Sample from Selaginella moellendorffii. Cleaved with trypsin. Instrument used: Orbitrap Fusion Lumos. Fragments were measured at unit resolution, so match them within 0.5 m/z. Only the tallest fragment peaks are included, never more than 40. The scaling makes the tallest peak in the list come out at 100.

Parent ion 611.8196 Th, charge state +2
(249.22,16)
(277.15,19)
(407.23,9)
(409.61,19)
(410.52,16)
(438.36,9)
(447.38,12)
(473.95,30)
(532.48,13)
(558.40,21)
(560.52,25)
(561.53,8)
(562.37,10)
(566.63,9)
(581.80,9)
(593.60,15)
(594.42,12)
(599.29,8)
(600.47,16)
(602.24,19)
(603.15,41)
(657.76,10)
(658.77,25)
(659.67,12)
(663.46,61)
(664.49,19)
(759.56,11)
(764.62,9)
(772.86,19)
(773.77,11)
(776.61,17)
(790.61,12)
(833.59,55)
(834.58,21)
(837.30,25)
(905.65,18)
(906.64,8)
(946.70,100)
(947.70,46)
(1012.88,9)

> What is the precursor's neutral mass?
The neutral mass is 1221.625 Da, from (m/z − 1.00728) × 2.

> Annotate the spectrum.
{"a(2)": 249.22, "b(4)": 447.38, "y(8)^2": 473.95, "a(5)": 532.48, "b(5)": 560.52, "b(5)+i": 561.53, "y(4)": 562.37, "prec-H2O^2": 603.15, "y(5)": 663.46, "y(5)+i": 664.49, "y(6)": 776.61, "b(7)": 790.61, "y(7)": 833.59, "y(7)+i": 834.58, "y(8)": 946.70, "y(8)+i": 947.70}

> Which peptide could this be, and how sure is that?
YILGITEEER 99%

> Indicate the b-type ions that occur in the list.
b4, b5 and b7.

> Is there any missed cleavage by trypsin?
None were missed.

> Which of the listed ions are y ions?
y4, y5, y6, y7 and y8.